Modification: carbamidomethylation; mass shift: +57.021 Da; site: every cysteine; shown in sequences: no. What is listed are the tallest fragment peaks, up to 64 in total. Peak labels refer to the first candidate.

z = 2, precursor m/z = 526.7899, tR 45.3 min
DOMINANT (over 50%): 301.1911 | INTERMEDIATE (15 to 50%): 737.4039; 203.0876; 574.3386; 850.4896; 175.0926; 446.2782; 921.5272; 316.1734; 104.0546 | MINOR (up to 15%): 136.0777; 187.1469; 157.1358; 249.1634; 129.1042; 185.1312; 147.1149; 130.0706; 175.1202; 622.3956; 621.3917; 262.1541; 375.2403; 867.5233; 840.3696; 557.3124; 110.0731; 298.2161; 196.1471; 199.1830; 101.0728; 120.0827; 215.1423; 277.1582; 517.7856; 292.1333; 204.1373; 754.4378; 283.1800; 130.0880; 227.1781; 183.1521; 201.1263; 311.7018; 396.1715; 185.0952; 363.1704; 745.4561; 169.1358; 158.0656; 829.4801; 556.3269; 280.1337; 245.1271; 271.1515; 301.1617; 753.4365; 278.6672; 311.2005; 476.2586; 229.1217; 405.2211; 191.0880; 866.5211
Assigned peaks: Imm-Q 101.07, Imm-M 104.05, Imm-Y 136.08, int AL-28 157.14, a_2 175.09, y_1 175.12, int AL 185.13, int IS 201.13, b_2 203.09, y_2-17 245.13, int LY-28 249.16, y_2 262.15, int LY 277.16, y_5-18^2+ 278.67, int YQ 292.13, b_3 316.17, int YQA 363.17, y_3 375.24, int LYQ 405.22, y_4 446.28, int ALYQ 476.26, prec-18^2+ 517.79, y_5-18 556.33, y_5-17 557.31, y_5 574.34, y_6 737.40, y_7 850.49, y_8 921.53
Peptide: MALYQAISR [very high, 99%]
PTMs: none
Theoretical neutral mass: 1051.5485 Da
Share of listed intensity explained: 60%
Bond coverage: 8 of 8
From protein: Membrane protein insertase YidC (yidC, A0AAW8RAU7)
Location: 144-152
Organism: Carnobacterium divergens
Termini: one end was not made by the enzyme
Residues the ladder does not order: none

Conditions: Sample details: material: bacterial cells; medium: meat simulation medium; time: exponential growth phase. Proteins were digested with trypsin. For these measurements the instrument was Q Exactive HF-X and fragmentation was done by HCD.